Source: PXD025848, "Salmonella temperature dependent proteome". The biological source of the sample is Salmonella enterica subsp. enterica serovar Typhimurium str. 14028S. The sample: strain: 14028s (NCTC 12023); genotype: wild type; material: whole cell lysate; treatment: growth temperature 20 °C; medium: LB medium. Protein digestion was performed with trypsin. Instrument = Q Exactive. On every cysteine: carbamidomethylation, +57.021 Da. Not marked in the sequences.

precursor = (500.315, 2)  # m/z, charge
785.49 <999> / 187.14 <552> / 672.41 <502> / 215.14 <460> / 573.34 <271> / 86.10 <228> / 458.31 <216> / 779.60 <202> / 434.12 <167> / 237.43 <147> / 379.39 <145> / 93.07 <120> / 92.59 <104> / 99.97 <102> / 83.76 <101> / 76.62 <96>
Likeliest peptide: TLIVDAIVR
Chance of being right: 99%
Mods: none
Elemental formula: C45H82N12O13
Monoisotopic mass: 998.6124 Da
Bond coverage: 4 of 8
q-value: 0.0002
Neutral mass: 998.615 Da
Explained peaks:
ion	m/z
L/I immonium	86.10
a2	187.14
b2	215.14
y4	458.31
y5	573.34
y6	672.41
y7	785.49